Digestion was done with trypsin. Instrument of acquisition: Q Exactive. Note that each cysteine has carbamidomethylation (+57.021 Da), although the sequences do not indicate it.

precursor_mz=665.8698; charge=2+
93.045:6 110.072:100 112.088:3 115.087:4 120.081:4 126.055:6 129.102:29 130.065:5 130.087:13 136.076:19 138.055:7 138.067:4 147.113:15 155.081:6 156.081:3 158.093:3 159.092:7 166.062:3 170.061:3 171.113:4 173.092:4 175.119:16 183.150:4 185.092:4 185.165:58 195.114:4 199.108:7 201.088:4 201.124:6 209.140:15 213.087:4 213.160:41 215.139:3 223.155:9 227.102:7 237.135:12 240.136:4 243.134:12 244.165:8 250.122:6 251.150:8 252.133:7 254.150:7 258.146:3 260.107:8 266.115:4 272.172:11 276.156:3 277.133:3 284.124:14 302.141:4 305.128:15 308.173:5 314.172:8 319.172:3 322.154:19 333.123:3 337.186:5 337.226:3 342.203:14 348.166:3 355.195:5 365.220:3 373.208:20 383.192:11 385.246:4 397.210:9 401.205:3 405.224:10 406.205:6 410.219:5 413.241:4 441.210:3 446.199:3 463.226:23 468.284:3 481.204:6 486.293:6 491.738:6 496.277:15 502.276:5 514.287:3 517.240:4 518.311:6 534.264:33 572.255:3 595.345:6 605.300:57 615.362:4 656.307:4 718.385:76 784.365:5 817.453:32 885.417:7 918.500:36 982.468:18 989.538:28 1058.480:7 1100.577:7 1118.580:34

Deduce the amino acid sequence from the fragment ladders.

Neutral precursor mass: 1329.725 Da, from m/z 665.8698 at charge 2+.

Reading the y ions from the C-terminus, with water plus a proton (19.018) as the start:
y1 175.119: +156.101 = R
y3 319.172: +144.053 = possibly G + S
y4 406.205: +87.033 = S
y5 463.226: +57.021 = G
y6 534.264: +71.038 = A
y7 605.300: +71.036 = A
y8 718.385: +113.085 = L/I
y9 817.453: +99.068 = V
y10 918.500: +101.047 = T
y11 989.538: +71.038 = A
y12 1118.580: +129.042 = E
Gap from the last y ion to MH+: 212.15 = possibly L/I + V

b series read N-terminus first; origin at a proton (1.007):
b2 213.160: +212.153 = possibly L/I + V
b3 342.203: +129.043 = E
b4 413.241: +71.038 = A
b5 514.287: +101.046 = T

Result: (212.153 Da)EATVLAAGS(144.053 Da)R, incomplete where a mass is shown. L = Leu or Ile.

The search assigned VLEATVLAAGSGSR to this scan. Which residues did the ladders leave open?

Gap 212.153 -> VL (212.152)
Gap 144.053 -> GS (144.053)
Its calculated mass is 1329.725 Da, and the precursor gives 1329.725.

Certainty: very high, 99%
Assignments: 112.09: imm R-17, 155.08: int AT-18, 158.09: y1-17, 173.09: int AT, 175.12: y1, 185.17: a2, 201.09: int EA, 201.12: int TV, 213.16: b2, 215.14: int LE-28, 243.13: int LE, 314.17: int LEA, 319.17: y3, 342.20: b3, 385.25: a4, 401.21: int EATV, 406.21: y4, 413.24: b4, 446.20: y5-17, 463.23: y5, 486.29: a5, 496.28: b5-18, 514.29: b5, 517.24: y6-17, 534.26: y6, 595.35: b6-18, 605.30: y7, 718.39: y8, 817.45: y9, 918.50: y10, 989.54: y11, 1100.58: y12-18, 1118.58: y12